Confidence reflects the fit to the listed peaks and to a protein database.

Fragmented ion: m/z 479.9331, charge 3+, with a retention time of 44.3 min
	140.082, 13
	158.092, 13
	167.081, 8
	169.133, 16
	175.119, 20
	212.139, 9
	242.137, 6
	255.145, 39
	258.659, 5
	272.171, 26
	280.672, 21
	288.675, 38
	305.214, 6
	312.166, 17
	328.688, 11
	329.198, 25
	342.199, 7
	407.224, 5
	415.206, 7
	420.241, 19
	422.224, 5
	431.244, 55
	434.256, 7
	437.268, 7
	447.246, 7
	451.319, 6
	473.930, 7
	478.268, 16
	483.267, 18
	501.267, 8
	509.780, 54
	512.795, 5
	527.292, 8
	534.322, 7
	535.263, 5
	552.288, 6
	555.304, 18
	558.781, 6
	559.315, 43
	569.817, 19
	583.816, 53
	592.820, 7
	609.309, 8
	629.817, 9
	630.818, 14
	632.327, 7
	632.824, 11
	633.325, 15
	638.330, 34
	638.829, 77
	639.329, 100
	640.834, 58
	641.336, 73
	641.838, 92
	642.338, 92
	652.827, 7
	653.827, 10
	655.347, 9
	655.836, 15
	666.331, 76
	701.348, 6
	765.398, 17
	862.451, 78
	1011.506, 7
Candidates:
1. (tmtpro)-DRPVGGS(-h2o)PGGPR (90%)
Modified residues: a TMTpro tag on the N-terminus and dehydration on S7
Precursor mass error: -2.4 ppm
Explained intensity: 41%
Bonds covered: 10 of 11
Observed mass: 1436.777 Da
Order not fixed by the main ion series: P8-G9
Ions assigned:
  158.092 y1-NH3
  167.081 S(-h2o)P internal
  175.119 y1
  242.137 y5++
  255.145 y2-NH3
  272.171 y2
  288.675 b2++
  305.214 cleaved tag
  312.166 y3-NH3
  328.688 b3-NH3++
  420.241 b1
  473.930 prec-H2O+++
  478.268 b7++
  483.267 y5
  501.267 y11-NH3++
  509.780 y11++
  535.263 y6-NH3
  552.288 y6
  555.304 b9++
  559.315 b2-NH3
  583.816 b10++
  609.309 y7
  666.331 y8
  765.398 y9
  862.451 y10

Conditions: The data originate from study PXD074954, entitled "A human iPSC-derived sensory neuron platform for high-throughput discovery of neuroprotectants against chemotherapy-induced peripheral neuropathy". The material is from Homo sapiens. Conditions of this sample: run type: fraction series; extract: Fe-NTA phosphopeptide enrichment; fraction: 9. Cleavage enzyme: trypsin. For these measurements the instrument was Orbitrap Ascend and fragmentation was done by HCD.